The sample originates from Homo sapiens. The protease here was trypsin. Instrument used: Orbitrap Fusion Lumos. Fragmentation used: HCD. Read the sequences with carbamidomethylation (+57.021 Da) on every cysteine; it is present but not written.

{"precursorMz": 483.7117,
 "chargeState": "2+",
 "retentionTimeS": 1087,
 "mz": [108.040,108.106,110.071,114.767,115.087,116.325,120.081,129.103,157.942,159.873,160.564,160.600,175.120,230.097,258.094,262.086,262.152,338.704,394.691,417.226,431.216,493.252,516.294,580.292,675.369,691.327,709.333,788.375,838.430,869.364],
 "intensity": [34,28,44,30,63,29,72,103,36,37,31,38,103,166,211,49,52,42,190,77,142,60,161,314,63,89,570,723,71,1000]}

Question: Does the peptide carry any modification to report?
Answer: No.

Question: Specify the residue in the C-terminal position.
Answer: Arginine (R)

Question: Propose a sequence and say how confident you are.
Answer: PCESGNFR 0.99

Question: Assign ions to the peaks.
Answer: 120.081 [Imm-F], 175.120 [y1], 230.097 [a2], 258.094 [b2], 493.252 [y4], 580.292 [y5], 691.327 [y6-H2O], 709.333 [y6], 869.364 [y7]

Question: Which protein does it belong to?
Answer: Interleukin enhancer-binding factor 2 (ILF2, Q12905), residues 290 to 297.